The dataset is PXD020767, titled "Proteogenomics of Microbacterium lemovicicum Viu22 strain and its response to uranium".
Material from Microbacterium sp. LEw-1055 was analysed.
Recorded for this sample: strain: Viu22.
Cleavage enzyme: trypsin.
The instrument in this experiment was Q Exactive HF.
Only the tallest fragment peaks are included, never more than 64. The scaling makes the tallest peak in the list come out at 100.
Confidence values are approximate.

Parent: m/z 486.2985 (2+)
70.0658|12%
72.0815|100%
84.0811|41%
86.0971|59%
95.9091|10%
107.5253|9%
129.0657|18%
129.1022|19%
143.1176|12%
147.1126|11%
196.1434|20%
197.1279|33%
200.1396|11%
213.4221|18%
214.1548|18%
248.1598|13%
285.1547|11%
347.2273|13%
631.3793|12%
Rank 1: QIVANVVTK [0.99]
PTMs: none | Formula: C43H78N12O13 | Calculated monoisotopic mass: 970.5811 Da | Mass error: +1.4 ppm | Bond coverage: 4 of 8 | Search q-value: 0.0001 | Precursor neutral mass: 970.582 Da
Peak identities: 147.1126 y1; 248.1598 y2; 347.2273 y3; 631.3793 y6; 129.1022 y1-18; 214.1548 a2; 285.1547 internal VAN; 72.0815 immonium V; 84.0811 immonium K-17; 86.0971 immonium L/I